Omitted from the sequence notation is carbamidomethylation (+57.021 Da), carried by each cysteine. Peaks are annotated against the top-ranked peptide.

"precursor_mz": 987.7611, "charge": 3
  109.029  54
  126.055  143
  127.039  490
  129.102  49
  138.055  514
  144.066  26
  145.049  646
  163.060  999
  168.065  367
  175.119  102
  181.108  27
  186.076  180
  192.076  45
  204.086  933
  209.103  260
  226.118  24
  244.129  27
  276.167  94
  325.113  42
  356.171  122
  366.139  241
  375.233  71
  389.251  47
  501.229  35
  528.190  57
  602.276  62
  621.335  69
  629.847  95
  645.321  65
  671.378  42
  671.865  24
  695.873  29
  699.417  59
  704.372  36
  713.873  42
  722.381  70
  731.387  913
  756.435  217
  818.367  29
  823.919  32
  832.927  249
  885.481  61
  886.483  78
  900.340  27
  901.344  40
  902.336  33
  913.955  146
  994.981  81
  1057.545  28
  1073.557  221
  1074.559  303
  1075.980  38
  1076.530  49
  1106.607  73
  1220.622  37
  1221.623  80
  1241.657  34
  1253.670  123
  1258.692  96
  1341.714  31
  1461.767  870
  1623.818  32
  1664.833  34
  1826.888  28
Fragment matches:
y1	175.119
y3	389.251
b2	209.103
b3	356.171
y8-NH3	886.483
a2	181.108
HexNAc fragment	138.055
HexNAc fragment	144.066
HexNAc-2H2O	168.065
HexNAc-H2O	186.076
HexNAc	204.086
HexHexNAc	366.139
Hex2HexNAc	528.190
Y0²⁺	629.847
Y1²⁺	731.387
Y2²⁺	832.927
Y3²⁺	913.955
Y4²⁺	994.981
Y0	1258.692
Y1	1461.767
Y2	1664.833
Y3	1826.888
Matches:
1. AHFSSLN[+1702.5813]LTIR (confidence 0.90)
Elemental formula: C120H197N19O66
Calculated monoisotopic mass: 2960.2643 Da
Mass error: -1.0 ppm
Explained intensity: 54%
Cleavages seen: 4 of 10
From protein: Integrin alpha-1 (Itga1, Q3V3R4)
Taxon: Mus musculus
Order taken from the database: A1-H2, S4-L8, T9-I10

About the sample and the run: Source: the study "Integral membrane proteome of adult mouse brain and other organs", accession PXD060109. Taxon: Mus musculus. The sample: genotype: wild type; material: bladder; extract: integral membrane fraction (carbonate-extracted); time: adult. Protein cleavage by trypsin.